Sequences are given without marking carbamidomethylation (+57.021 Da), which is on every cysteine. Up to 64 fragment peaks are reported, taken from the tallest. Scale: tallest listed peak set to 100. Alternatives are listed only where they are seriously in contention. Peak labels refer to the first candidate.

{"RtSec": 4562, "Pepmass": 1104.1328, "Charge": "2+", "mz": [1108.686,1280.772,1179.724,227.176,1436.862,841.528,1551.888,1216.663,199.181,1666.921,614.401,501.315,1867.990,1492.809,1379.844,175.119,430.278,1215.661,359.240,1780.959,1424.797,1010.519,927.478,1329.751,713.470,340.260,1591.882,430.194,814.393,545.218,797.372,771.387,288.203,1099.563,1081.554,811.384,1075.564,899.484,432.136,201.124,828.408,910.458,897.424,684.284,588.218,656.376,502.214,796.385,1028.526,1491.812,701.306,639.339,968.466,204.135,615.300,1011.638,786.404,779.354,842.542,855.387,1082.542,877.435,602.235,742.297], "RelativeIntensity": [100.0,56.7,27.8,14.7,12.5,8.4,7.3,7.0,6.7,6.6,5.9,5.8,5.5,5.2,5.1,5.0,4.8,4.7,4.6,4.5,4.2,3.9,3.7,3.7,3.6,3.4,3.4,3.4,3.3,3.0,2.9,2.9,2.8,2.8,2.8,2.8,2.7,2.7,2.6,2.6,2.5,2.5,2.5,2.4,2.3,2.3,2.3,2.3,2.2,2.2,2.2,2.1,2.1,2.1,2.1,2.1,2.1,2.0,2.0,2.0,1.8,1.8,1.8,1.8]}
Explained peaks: y1 +R 175.119, y2 +L 288.203, y3 +A 359.240, y4 +A 430.278, y5 +A 501.315, y6 +L 614.401, y7 +V 713.470, y8 +Q 841.528, y10 +GI 1011.638, y11 +P 1108.686, y12 +A 1179.724, y13 +T 1280.772, y14 +V 1379.844, y15 +G 1436.862, y16 +D 1551.888, y17 +D 1666.921, y18 +N 1780.959, y19 +S 1867.990, b2 +IL 227.176, b3 +L 340.260, b7 771.387, b8 +G 828.408, b9 +V 927.478, b10 +T 1028.526, b11 +A 1099.563, b6-NH3 639.339, b8-NH3 811.384, b9-NH3 910.458, b10-H2O 1010.519, b11-H2O 1081.554, b11-NH3 1082.542, a2 199.181, a9 899.484, internal LS 201.124, internal LSND 430.194, internal SNDD 432.136, y8 13C 842.542
Interpretation: ILLSNDDGVTAPGIQVLAAALR
Assignment confidence: fairly confident
Calculated monoisotopic mass: 2206.2321 Da
Explained intensity: 82%
Backbone bonds with an ion: 19 of 21
Source protein: 5'/3'-nucleotidase SurE (surE, Q7N8K4)
Protein positions: 4-25
Residues the ladder does not order: G13-I14

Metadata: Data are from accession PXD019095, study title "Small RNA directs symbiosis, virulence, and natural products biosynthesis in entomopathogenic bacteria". Origin (species): Photorhabdus laumondii. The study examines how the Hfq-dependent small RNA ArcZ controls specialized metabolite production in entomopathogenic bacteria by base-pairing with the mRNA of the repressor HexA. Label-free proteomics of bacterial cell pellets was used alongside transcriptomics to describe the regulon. Protease used: trypsin. Recorded on Q Exactive.